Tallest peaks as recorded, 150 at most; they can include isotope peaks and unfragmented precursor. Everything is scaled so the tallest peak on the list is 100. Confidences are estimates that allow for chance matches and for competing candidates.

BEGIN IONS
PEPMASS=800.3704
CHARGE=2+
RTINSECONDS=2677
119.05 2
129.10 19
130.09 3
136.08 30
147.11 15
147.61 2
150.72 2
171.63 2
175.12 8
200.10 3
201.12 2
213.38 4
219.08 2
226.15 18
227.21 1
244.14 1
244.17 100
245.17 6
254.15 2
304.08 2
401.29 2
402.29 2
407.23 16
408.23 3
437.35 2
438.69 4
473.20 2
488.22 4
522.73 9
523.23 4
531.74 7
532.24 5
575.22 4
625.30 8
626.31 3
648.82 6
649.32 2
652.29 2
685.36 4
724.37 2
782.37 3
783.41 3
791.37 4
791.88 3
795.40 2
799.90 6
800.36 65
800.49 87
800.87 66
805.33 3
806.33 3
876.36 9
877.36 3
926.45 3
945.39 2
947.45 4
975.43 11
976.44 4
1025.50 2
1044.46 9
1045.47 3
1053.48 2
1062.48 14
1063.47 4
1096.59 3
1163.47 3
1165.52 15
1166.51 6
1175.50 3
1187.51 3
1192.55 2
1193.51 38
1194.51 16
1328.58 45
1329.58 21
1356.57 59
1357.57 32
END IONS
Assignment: MGDRDVMAVSMYPK (prob. 99%)
Precursor mass error: +0.5 ppm | Share of listed intensity explained: 80% | Backbone bonds with an ion: 10 of 13 | Protein match: M1 family metallopeptidase (V1I91_15930, A0ABU7IX59) | Position in protein: 345-358 | Precursor neutral mass: 1598.726 Da
Labelled peaks: y1-H2O 129.10, y1-NH3 130.09, imm Y 136.08, y1 147.11, internal SM 219.08, y2-H2O 226.15, y2 244.17, y2 M+1 245.17, y3 407.23, y3 M+1 408.23, b8^2+ 438.69, b9^2+ 488.22, b10-H2O^2+ 522.73, b10-H2O^2+ M+1 523.23, b10^2+ 531.74, b10^2+ M+1 532.24, b5 575.22, y5 625.30, y5 M+1 626.31, y11^2+ 648.82, y11^2+ M+1 649.32, y6 724.37, p-H2O^2+ 791.37, p-H2O^2+ M+1 791.88, y7 795.40, p^2+ 800.36, p^2+ M+1 800.87, b7 805.33, b7 M+1 806.33, b8 876.36, b8 M+1 877.36, y8 926.45, b9 975.43, b9 M+1 976.44, y9 1025.50, b10-H2O 1044.46, b10-H2O M+1 1045.47, b10 1062.48, a11 1165.52, b11-H2O 1175.50, b11 1193.51, b11 M+1 1194.51, a12 1328.58, a12 M+1 1329.58, b12 1356.57, b12 M+1 1357.57

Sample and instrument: This one is from Maribacter sp. MAR_2009_72. Cells pelleted, bead-beating lysis, short SDS-PAGE run, in-gel trypsin digestion, C18 desalting; EASY-nLC 1200 with self-packed C18 column, 85 min gradient, Q Exactive HF data-dependent top 15 acquisition, label-free quantification. Sample conditions: strain: MAR_2009_72 (DSM 29384); material: cells; medium: HaHa_100V with 0.3 g/L casamino acids; treatment: galactose; dose: 2 g/L; time: harvest at OD600 0.25. The protease used was trypsin. Instrument = Q Exactive HF; fragmentation = HCD.